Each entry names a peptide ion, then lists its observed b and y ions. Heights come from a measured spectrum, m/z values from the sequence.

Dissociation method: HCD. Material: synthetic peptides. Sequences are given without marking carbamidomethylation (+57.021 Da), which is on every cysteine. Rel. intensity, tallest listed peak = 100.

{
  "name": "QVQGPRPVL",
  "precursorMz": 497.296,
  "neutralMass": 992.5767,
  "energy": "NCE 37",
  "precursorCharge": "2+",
  "mz": [132.102,228.134,231.170,328.223,356.193,431.748,484.324,581.377,638.398,766.457,865.525],
  "intensity": [11,14,2,14,2,8,4,30,100,96,11],
  "assignment": ["y1","b2","y2","y3","b3","b8++","y4","y5","y6","y7","y8"]
}

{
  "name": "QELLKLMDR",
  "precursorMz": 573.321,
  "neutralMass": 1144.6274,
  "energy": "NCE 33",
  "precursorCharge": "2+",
  "mz": [175.119,258.108,290.146,331.686,371.193,388.228,421.186,444.770,509.292,534.270,662.365,775.449,888.534,971.523,1017.576],
  "intensity": [100,33,8,8,24,10,33,15,9,79,91,50,49,6,4],
  "assignment": ["y1","b2","y2","y5++","b3","y6++","y3","y7++","y8++","y4","y5","y6","y7","b8","y8"]
}

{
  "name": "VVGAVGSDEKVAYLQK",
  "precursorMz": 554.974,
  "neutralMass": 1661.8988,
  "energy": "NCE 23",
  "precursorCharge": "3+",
  "mz": [199.144,256.166,327.203,489.785,619.325,668.859,704.378,732.888,782.422],
  "intensity": [19,2,3,1,7,9,3,100,10],
  "assignment": ["b2","b3","b4","y8++","y11++","y12++","y13++","y14++","y15++"]
}

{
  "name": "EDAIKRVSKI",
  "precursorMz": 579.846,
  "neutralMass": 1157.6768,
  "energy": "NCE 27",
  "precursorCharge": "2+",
  "mz": [132.102,245.077,260.197,316.114,347.229,422.292,429.198,446.297,457.811,514.298,515.324,602.398,713.394,730.493,812.462,843.577,899.495,914.615,1027.589],
  "intensity": [1,5,7,15,4,2,2,2,49,100,20,9,4,23,4,8,5,5,2],
  "assignment": ["y1","b2","y2","b3","y3","y7++","b4","y4","y8++","b9++","y9++","y5","b6","y6","b7","y7","b8","y8","b9"]
}

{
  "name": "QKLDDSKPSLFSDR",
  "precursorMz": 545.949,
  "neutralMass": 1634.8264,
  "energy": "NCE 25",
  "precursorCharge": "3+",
  "mz": [175.119,411.211,518.775,524.246,576.288,600.299,633.802,690.344,724.362,821.415],
  "intensity": [11,100,67,22,22,11,44,100,11,67],
  "assignment": ["y1","y7++","y9++","y4","y10++","b5","y11++","y12++","y6","y7"]
}

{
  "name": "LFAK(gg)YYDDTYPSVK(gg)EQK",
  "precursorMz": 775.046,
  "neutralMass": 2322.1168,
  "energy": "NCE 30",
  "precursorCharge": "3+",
  "mz": [147.113,261.160,275.171,332.197,404.214,465.256,546.788,574.335,616.285,646.352,737.398,745.420,832.452,900.461,929.505,996.471,1015.488,1031.990,1092.568,1130.515,1193.616,1231.563,1308.643,1394.626,1423.670,1749.797],
  "intensity": [3,17,4,3,3,54,5,4,3,15,5,8,18,3,100,1,2,3,7,2,2,8,1,2,1,1],
  "assignment": ["y1","b2","y2","b3","y3","y7++","y8++","b4","b9++","y4","b5","y5","y6","b6","y7","y14++","b7","y15++","y8","b8","y9","b9","y10","b10","y11","y13"]
}

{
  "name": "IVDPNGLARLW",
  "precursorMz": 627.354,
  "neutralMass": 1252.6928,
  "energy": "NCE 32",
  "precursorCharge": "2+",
  "mz": [205.097,213.160,318.181,328.187,463.764,474.282,521.277,545.319,658.404,715.425,829.468,926.521,936.526,1041.548,1140.616],
  "intensity": [6,26,3,20,46,7,7,26,7,30,23,100,2,38,6],
  "assignment": ["y1","b2","y2","b3","y8++","y3","y9++","y4","y5","y6","y7","y8","b9","y9","y10"]
}

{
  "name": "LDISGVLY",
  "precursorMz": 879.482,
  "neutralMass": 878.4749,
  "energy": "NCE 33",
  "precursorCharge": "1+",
  "mz": [182.081,229.118,295.165,342.202,429.234,486.256,585.324,698.408],
  "intensity": [8,43,53,38,23,62,100,10],
  "assignment": ["y1","b2","y2","b3","b4","b5","b6","b7"]
}

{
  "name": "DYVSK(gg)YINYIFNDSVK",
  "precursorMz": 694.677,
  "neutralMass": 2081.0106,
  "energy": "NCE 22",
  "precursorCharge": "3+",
  "mz": [147.113,279.098,333.213,355.179,378.166,411.721,465.198,492.245,493.253,549.267,550.275,562.283,606.817,630.798,687.340,688.348,707.336,709.352,809.417,822.436,852.933,870.399,902.467,983.483,985.499,1097.526,1099.542,1260.589,1375.689],
  "intensity": [2,54,3,6,24,9,4,3,9,6,9,12,3,23,8,8,3,100,15,46,85,12,83,14,24,13,21,19,5],
  "assignment": ["y1","b2","y3","y6++","b3","y7++","b4","b7++","y8++","b8++","y9++","y5","y10++","b9++","b10++","y11++","b5","y6","y12++","y7","y13++","b6","y14++","b7","y8","b8","y9","b9","y11"]
}

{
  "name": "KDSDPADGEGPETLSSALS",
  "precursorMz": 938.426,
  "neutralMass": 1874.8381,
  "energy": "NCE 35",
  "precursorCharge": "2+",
  "mz": [219.134,244.129,290.171,331.161,446.188,486.699,535.225,599.747,614.278,650.270,706.812,729.305,750.328,786.326,793.844,915.369,972.391,1198.486,1299.534,1412.618],
  "intensity": [33,14,4,8,100,4,15,23,27,67,18,58,8,12,5,57,54,27,24,6],
  "assignment": ["y2","b2","y3","b3","b4","b10++","b11++","b12++","b6","b13++","b14++","b7","b15++","b8","b16++","b9","b10","b12","b13","b14"]
}

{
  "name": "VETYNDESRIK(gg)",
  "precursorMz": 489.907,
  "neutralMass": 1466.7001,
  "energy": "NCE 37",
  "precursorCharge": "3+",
  "mz": [229.118,261.156,330.166,374.240,530.341,617.373,746.416,861.442,975.485,1138.549],
  "intensity": [84,34,12,18,10,81,46,77,100,11],
  "assignment": ["b2","y1","b3","y2","y3","y4","y5","y6","y7","y8"]
}